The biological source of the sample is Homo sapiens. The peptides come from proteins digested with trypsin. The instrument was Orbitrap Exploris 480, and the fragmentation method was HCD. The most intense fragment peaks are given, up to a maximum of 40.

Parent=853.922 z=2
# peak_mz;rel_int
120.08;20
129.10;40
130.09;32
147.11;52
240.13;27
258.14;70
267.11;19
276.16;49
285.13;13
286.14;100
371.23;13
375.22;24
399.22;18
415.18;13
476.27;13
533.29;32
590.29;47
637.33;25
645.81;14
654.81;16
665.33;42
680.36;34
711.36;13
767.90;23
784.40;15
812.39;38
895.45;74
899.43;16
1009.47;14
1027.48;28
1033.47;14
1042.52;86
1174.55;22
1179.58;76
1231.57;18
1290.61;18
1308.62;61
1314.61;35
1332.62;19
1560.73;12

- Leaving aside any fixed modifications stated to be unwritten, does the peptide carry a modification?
  None.

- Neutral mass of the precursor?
  1705.829 Da, where the mass equals 2 times (m/z − 1.00728).

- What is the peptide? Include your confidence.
  GDLIEHFSQFGTVEK (0.99)

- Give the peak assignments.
  120.08 [imm. F]; 129.10 [y1-18]; 130.09 [y1-17]; 147.11 [y1]; 258.14 [a3]; 267.11 [int. EH]; 276.16 [y2]; 285.13 [int. HF]; 286.14 [b3]; 371.23 [a4]; 375.22 [y3]; 399.22 [b4]; 476.27 [y4]; 533.29 [y5]; 590.29 [y10(2+)]; 637.33 [a6]; 645.81 [y11-18(2+)]; 654.81 [y11(2+)]; 665.33 [b6]; 680.36 [y6]; 711.36 [y12(2+)]; 767.90 [y13(2+)]; 784.40 [a7]; 812.39 [b7]; 895.45 [y8]; 899.43 [b8]; 1009.47 [b9-18]; 1027.48 [b9]; 1042.52 [y9]; 1174.55 [b10]; 1179.58 [y10]; 1231.57 [b11]; 1290.61 [y11-18]; 1308.62 [y11]; 1314.61 [b12-18]; 1332.62 [b12]; 1560.73 [b14]

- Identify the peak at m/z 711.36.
  m/z 711.36 is labelled y12(2+), which refers to the last 12 residues (IEHFSQFGTVEK), charge 2+.

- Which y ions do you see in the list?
  y1, y2, y3, y4, y5, y6, y8, y9, y10, y11, y12 and y13.

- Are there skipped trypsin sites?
  No site was missed.

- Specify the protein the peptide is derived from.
  Heterogeneous nuclear ribonucleoprotein A0 (HNRNPA0, Q13151), residues 112 to 126.